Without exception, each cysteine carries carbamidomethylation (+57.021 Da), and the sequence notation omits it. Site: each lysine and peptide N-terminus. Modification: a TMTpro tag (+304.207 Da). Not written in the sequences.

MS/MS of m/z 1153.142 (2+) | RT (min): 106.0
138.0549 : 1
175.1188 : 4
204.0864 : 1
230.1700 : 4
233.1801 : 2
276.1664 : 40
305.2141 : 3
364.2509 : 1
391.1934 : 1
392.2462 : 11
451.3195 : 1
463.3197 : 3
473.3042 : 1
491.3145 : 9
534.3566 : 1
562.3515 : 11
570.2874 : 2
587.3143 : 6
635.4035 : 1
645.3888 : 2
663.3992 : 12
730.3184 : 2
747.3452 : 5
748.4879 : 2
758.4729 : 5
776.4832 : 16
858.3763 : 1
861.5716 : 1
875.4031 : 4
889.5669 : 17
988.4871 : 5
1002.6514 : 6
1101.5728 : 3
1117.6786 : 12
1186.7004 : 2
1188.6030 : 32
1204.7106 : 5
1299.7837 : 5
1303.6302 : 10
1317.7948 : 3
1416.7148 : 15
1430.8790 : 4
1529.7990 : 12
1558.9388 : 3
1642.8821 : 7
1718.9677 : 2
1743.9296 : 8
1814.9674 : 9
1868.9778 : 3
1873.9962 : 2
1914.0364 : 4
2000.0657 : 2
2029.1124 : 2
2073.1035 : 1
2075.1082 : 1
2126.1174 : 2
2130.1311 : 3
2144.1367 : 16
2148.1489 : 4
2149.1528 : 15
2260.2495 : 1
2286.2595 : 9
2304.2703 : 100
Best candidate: SVATLILDSLLQCPVDTR (near certain, 99%)
PTMs: only the fixed ones
Molecular formula: C94[13C]7H174N24[15N]2O32S
Explained intensity: 65%
Bonds covered: 16 of 17
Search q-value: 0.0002
Source protein: Actin related protein 10 (Actr10, A0A8I6A8R4)
Organism: Rattus norvegicus
Precursor neutral mass: 2304.269 Da
Residues the ladder does not order: P14-V15
Fragment annotation: 175.1188 -> y1, 276.1664 -> y2, 391.1934 -> y3, 587.3143 -> y5, 747.3452 -> y6, 875.4031 -> y7, 988.4871 -> y8, 1101.5728 -> y9, 1188.6030 -> y10, 1303.6302 -> y11, 1416.7148 -> y12, 1529.7990 -> y13, 1642.8821 -> y14, 1743.9296 -> y15, 1814.9674 -> y16, 1914.0364 -> y17, 392.2462 -> b1, 491.3145 -> b2, 562.3515 -> b3, 663.3992 -> b4, 776.4832 -> b5, 889.5669 -> b6, 1002.6514 -> b7, 1117.6786 -> b8, 1204.7106 -> b9, 1317.7948 -> b10, 1430.8790 -> b11, 1558.9388 -> b12, 1718.9677 -> b13, 570.2874 -> y5-17, 730.3184 -> y6-17, 858.3763 -> y7-17, 473.3042 -> b2-18, 645.3888 -> b4-18, 758.4729 -> b5-18, 1186.7004 -> b9-18, 1299.7837 -> b10-18, 364.2509 -> a1, 463.3197 -> a2, 534.3566 -> a3, 635.4035 -> a4, 748.4879 -> a5, 861.5716 -> a6, 305.2141 -> whole tag

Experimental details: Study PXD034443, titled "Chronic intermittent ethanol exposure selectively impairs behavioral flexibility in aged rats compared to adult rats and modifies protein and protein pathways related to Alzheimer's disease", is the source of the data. The sample material stems from Rattus norvegicus. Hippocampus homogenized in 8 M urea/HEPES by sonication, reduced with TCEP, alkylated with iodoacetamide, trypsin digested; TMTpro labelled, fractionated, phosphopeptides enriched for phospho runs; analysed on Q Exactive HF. Sample conditions: material: hippocampus; time: young adult (8 weeks old at start); tmt mix: ethanol gavage and water gavage rats; fraction: 21. The peptides come from proteins digested with trypsin. Recorded on Q Exactive HF.